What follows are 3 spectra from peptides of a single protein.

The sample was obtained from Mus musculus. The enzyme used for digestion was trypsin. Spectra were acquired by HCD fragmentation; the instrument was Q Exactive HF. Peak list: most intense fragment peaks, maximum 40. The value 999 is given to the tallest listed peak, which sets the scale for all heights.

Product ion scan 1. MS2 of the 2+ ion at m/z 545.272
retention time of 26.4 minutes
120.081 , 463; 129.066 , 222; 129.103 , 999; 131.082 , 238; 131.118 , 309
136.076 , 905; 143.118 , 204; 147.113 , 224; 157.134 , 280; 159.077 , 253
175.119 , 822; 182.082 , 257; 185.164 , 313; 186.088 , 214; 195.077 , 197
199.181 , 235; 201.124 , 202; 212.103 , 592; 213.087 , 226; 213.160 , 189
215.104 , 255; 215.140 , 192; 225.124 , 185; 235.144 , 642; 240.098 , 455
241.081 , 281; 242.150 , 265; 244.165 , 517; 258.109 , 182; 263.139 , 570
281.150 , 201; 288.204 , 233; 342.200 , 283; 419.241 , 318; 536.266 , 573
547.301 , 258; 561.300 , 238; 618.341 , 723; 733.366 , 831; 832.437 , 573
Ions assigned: 175.119 is y1, 288.204 is y2, 419.241 is y3, 547.301 is y4, 618.341 is y5, 733.366 is y6, 832.437 is y7, 258.109 is b2, 240.098 is b2-H2O, 241.081 is b2-NH3, 536.266 is precursor-H2O++
Peptide call: QEVDAQMLR
Estimated probability: 0.99
Not ruled out: nothing close

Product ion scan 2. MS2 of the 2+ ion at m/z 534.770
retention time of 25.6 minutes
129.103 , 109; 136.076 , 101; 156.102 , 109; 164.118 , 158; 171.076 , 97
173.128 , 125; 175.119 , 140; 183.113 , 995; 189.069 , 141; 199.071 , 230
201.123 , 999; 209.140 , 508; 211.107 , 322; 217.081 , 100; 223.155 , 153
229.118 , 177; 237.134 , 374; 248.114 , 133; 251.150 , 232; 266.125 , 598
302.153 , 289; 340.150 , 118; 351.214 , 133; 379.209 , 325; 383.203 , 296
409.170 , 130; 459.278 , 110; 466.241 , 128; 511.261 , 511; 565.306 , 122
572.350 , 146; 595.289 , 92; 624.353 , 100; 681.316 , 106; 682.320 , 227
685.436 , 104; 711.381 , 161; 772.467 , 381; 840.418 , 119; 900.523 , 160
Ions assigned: 383.203 is y3, 511.261 is y5, 711.381 is y7, 840.418 is y8, 229.118 is b2, 211.107 is b2-H2O, 340.150 is b3-H2O, 201.123 is a2, 266.125 is int GAH, 379.209 is int IGAH
Peptide call: EVESIGAHLN
Estimated probability: 0.99
Not ruled out: nothing close

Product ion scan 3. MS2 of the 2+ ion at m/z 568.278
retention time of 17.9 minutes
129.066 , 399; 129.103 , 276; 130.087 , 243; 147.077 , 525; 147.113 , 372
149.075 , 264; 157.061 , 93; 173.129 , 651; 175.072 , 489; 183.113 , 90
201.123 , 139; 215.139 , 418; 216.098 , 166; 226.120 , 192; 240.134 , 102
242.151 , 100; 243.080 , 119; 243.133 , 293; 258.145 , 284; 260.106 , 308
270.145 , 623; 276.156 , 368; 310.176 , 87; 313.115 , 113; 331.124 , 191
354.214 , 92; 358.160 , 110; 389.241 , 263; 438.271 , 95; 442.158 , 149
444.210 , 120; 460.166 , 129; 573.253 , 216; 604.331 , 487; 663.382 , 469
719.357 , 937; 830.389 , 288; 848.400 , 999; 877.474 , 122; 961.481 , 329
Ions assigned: 147.113 is y1, 276.156 is y2, 389.241 is y3, 604.331 is y5, 719.357 is y6, 848.400 is y7, 961.481 is y8, 175.072 is b2, 129.103 is y1-H2O, 130.087 is y1-NH3, 258.145 is y2-H2O, 830.389 is y7-H2O, 157.061 is b2-H2O, 270.145 is b3-H2O, 147.077 is a2, 173.129 is int SL-CO, 183.113 is int SL-H2O, 201.123 is int SL, 215.139 is int LE-CO, 216.098 is int SQ, 242.151 is int QI, 243.133 is int LE, 313.115 is int DSQ-H2O, 331.124 is int DSQ, 358.160 is int LED, 444.210 is int DSQI, 460.166 is int EDSQ
Peptide call: SSLEDSQIEK
Estimated probability: 0.99
Not ruled out: nothing close

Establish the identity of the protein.
Cytochrome b-c1 complex subunit 1, mitochondrial (Uqcrc1, Q9CZ13).

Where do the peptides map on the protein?
EVESIGAHLN (112-121), SSLEDSQIEK (154-163), QEVDAQMLR (434-442).

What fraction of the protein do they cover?
6% coverage, from 29 of 480 residues.